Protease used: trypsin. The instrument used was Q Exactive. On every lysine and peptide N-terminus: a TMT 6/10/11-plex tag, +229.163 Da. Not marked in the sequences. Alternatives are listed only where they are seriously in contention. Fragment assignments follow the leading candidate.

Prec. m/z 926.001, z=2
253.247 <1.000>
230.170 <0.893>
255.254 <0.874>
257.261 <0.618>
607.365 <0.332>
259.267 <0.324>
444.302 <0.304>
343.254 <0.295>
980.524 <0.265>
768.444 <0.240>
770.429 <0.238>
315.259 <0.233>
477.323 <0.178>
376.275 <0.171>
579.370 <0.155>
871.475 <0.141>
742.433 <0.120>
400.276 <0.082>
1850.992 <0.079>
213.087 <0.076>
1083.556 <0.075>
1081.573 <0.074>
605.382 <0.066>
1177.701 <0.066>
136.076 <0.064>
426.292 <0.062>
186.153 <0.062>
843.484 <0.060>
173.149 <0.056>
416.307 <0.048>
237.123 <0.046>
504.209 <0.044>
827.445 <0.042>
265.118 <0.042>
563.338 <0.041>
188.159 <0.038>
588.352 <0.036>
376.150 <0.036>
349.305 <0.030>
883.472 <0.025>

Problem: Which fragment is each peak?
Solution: 136.076 is imm(Y), 230.170 is cleaved tag, 315.259 is a1, 343.254 is b1, 376.150 is PDY internal, 376.275 is y1, 416.307 is a2, 426.292 is b2-H2O, 444.302 is b2, 477.323 is y2, 504.209 is PDYQ internal, 579.370 is a3, 588.352 is y3-NH3, 605.382 is y3, 607.365 is b3, 742.433 is a4, 768.444 is y4, 770.429 is b4, 843.484 is a5, 871.475 is b5, 883.472 is y5, 980.524 is y6, 1081.573 is y7, 1083.556 is b7, 1850.992 is parent

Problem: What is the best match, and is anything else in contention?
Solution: LTYYTPDYQTK
Confidence: near certain, 99%
Next best: -

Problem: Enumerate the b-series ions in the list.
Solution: b1, b2, b3, b4, b5 and b7.

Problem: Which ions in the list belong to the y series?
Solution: y1, y2, y3, y4, y5, y6 and y7.